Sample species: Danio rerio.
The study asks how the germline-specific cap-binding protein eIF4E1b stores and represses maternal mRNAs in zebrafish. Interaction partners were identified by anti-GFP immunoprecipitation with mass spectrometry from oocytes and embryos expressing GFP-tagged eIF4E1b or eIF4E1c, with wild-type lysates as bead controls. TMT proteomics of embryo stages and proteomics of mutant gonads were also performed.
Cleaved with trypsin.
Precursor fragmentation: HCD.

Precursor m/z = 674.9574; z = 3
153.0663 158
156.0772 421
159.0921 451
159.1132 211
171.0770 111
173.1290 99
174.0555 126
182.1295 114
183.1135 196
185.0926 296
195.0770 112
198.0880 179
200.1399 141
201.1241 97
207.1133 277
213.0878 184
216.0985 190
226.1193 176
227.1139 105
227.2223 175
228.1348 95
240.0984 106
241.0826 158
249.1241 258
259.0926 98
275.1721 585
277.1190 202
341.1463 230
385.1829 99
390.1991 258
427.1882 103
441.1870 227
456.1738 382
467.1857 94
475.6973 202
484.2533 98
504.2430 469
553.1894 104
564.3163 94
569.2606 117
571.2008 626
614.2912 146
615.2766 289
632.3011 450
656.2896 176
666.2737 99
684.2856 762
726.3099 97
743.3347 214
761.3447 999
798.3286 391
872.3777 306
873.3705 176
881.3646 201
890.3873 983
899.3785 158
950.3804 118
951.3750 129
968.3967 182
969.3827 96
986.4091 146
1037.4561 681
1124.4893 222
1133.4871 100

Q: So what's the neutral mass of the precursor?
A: The calculation (m/z − 1.00728) × 3 returns 2021.850 Da.

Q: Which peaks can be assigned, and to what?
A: y7 761.3447, y8 890.3873, b6 684.2856, y9 1037.4561, b5 571.2008, y3 275.1721, y5 504.2430, y6 632.3011, b7 798.3286, b4 456.1738, y8-H2O 872.3777, a2 185.0926, y6-NH3 615.2766, int. FE-CO 249.1241, y4 390.1991, b3 341.1463, y10 1124.4893, y7-H2O 743.3347, int. FE 277.1190, b8-H2O 881.3646, int. NT 216.0985, b2 213.0878, b9-H2O 968.3967, int. NT-H2O 198.0880, int. PQ 226.1193, a6 656.2896, b8 899.3785, int. EE-H2O 241.0826, b9 986.4091, y6-H2O 614.2912, y2-H2O 200.1399, int. PQDDL 569.2606, b2-H2O 195.0770, b5-H2O 553.1894, b10 1133.4871, b6-H2O 666.2737, int. EE 259.0926, y2-NH3 201.1241, b9-NH3 969.3827, int. LN 228.1348

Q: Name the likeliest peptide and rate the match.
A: DPQDDLNTSFEEQNDGAK - 90% or PDQDDLNTSFEEQNDGAK - 5%

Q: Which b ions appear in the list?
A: b2, b3, b4, b5, b6, b7, b8, b9 and b10.

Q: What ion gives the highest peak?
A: Assignment for m/z 761.3447: y7, i.e. the last 7 residues (EQNDGAK), charge 1+.